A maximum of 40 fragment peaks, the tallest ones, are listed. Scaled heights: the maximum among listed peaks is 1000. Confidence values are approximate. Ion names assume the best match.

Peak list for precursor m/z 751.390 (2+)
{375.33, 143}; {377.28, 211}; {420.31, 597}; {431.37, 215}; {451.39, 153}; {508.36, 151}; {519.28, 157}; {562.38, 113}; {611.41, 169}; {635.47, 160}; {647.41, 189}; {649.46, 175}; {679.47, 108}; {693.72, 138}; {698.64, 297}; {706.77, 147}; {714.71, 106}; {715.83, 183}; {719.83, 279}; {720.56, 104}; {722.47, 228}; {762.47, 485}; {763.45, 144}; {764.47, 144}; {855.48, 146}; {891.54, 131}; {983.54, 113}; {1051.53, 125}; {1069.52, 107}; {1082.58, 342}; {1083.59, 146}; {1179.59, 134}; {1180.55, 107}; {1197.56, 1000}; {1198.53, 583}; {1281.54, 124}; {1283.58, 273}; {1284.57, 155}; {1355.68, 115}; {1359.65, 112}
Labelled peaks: {"y1": 451.39, "y2": 611.41, "y4": 855.48, "y5": 983.54, "y6": 1082.58, "b1": 420.31, "b2": 519.28, "b3": 647.41, "b4": 762.47, "b5": 891.54, "b6": 1051.53, "y3-H2O": 722.47, "b4 isotope": 763.45, "y6 isotope": 1083.59}
Interpretation: [iTRAQ8plex]-DVQDEC[Carbamidomethyl]K[iTRAQ8plex] (prob. 99%)
Mods: an iTRAQ 8-plex tag on the N-terminus, carbamidomethylation on C6 and an iTRAQ 8-plex tag on K7; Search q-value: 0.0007; Measured neutral mass: 1500.765 Da; Residues the ladder does not order: none

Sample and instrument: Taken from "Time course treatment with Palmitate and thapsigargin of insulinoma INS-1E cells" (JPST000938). The sample derives from Rattus rattus. Conditions of this sample: material: INS-1E insulinoma cells; strain: INS-1E. Digestion: trypsin. Measured on LTQ Orbitrap Velos (CID). Fragment masses are of low resolution, good to about 0.5 m/z.